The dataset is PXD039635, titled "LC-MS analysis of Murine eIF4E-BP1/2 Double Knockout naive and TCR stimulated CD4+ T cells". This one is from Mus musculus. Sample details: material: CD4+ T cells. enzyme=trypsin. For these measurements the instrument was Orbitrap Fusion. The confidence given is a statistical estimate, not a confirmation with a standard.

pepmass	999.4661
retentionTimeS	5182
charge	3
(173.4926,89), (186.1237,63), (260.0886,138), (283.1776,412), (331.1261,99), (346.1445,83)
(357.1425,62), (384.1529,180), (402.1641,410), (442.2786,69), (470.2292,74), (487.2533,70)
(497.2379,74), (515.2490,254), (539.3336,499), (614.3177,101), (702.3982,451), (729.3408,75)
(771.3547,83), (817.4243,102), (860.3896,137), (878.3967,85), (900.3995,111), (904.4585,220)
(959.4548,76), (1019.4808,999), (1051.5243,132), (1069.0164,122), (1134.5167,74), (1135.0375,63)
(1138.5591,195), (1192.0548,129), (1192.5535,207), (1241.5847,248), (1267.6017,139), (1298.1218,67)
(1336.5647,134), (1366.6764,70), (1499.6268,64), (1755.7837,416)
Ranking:
* SGDAAIVDMVPGKPMC[Carboxymethyl]VESFSDYPPLGR (99%)
Mods: carboxymethylation on C16
Formula: C130H202N32O43S3
Monoisotopic mass: 2995.3766 Da
Error: -0.0 ppm
Matched intensity: 89%
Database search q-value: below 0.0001
From protein: Elongation factor 1-alpha 1 (Eef1a1, P10126)
Residues: 396-423
Order not fixed by the main ion series: S1-D3, P11-K13, P14-C16, P25-R28
Peak assignments: 186.1237 = internal GK, 260.0886 = b3, 283.1776 = internal PGK, 331.1261 = b4, 346.1445 = internal VDM, 384.1529 = b5-H2O, 402.1641 = b5, 442.2786 = y4, 487.2533 = a6, 497.2379 = b6-H2O, 515.2490 = b6, 539.3336 = y5, 614.3177 = b7, 702.3982 = y6, 729.3408 = b8, 817.4243 = y7, 860.3896 = b9, 878.3967 = y15++, 904.4585 = y8, 959.4548 = b10, 1019.4808 = y18++, 1051.5243 = y9, 1069.0164 = y19++, 1138.5591 = y10, 1192.0548 = y21++, 1192.5535 = y21++ M+1, 1241.5847 = y22++, 1267.6017 = y11, 1298.1218 = y23++, 1366.6764 = y12, 1755.7837 = y15